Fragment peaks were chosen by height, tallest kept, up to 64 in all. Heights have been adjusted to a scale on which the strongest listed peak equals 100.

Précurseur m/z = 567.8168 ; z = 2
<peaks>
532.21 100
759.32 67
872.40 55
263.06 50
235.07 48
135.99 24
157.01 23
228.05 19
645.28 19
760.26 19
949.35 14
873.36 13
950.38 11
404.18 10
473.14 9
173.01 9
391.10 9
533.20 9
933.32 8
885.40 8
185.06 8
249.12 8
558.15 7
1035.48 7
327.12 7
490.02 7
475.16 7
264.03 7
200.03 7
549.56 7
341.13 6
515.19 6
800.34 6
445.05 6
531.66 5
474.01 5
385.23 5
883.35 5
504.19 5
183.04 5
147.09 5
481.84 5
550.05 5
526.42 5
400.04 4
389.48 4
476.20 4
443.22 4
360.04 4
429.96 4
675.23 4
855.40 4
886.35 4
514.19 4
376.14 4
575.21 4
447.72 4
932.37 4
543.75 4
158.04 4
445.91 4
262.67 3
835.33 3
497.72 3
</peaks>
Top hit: VYINIGAGTAR [0.99]
PTMs: none | Monoisotopic mass: 1133.6193 Da | Intensity explained: 67% | Bonds covered: 7 of 10 | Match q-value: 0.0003 | Species: Cupriavidus necator | Observed mass: 1133.619 Da | Stretches of unproven order: G8-R11
What each peak is:
m/z 404.18: y4
m/z 475.16: y5
m/z 532.21: y6
m/z 645.28: y7
m/z 759.32: y8
m/z 872.40: y9
m/z 1035.48: y10
m/z 263.06: b2
m/z 376.14: b3
m/z 157.01: y1-H2O
m/z 228.05: y2-H2O
m/z 514.19: y6-H2O
m/z 515.19: y6-NH3
m/z 855.40: y9-NH3
m/z 473.14: b4-NH3
m/z 235.07: a2
m/z 135.99: imm(Y)
m/z 533.20: y6 iso1
m/z 760.26: y8 iso1
m/z 873.36: y9 iso1

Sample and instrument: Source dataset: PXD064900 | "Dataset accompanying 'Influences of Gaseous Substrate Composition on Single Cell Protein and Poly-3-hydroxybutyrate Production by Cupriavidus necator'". Sample source (organism): Cupriavidus necator H16. Sample details: strain: H16 (ATCC 17699); material: cell pellet; medium: defined minimal medium DSM 55 modified. The protein sample was treated with trypsin for digestion. Measurements were performed with Orbitrap Fusion Lumos as the instrument. The fragment scans are low resolution (about ±0.5 m/z).